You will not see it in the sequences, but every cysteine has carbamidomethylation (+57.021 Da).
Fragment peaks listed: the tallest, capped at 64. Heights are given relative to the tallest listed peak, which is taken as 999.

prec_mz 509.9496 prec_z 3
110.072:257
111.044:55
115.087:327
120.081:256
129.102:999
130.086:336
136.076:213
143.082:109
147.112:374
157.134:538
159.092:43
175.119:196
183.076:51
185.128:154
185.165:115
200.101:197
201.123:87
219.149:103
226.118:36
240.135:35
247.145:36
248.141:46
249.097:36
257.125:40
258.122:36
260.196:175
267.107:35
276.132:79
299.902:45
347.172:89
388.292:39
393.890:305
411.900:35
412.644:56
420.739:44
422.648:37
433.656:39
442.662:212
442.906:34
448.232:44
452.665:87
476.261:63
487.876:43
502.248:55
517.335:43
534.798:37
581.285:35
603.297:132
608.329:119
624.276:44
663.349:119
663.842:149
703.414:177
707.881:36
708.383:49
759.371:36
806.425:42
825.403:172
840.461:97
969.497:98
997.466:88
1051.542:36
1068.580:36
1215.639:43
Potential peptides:
1) LAQFVEHWEKLK [0.85]
2) LAQFVEHWKELK [0.10]
Calculated mass: 1526.8245 Da; Precursor mass error: +1.6 ppm; Bond coverage: 10 of 11; Neutral mass: 1526.827 Da; Order taken from the database: V5-E6
Peak identities for the first candidate: 147.112 is y(1); 260.196 is y(2); 388.292 is y(3); 517.335 is y(4); 703.414 is y(5); 840.461 is y(6); 420.739 is y(6)^2; 1068.580 is y(8); 534.798 is y(8)^2; 1215.639 is y(9); 608.329 is y(9)^2; 707.881 is y(11)^2; 185.128 is b(2); 129.102 is y(1)-H2O; 130.086 is y(1)-NH3; 476.261 is y(7)-H2O^2; 1051.542 is y(8)-NH3; 663.349 is y(10)-H2O^2; 663.842 is y(10)-NH3^2; 157.134 is a(2); 200.101 is int AQ; 219.149 is int FV-CO; 247.145 is int FV; 248.141 is int QF-CO; 249.097 is int EH-H2O; 267.107 is int EH; 276.132 is int QF; 347.172 is int AQF; 581.285 is int HWEK; 110.072 is Imm-H; 120.081 is Imm-F; 159.092 is Imm-W; 708.383 is y(11)^2 13C

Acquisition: The biological material was derived from Homo sapiens. Recorded for this sample: material: lung tissue; clinical group: adjacent non-tumor lung; method: label-free LC-MS/MS, Q Exactive, basic reversed-phase fractionation; fraction: bRPLC fraction 11. The peptides come from proteins digested with trypsin. Fragmentation: HCD.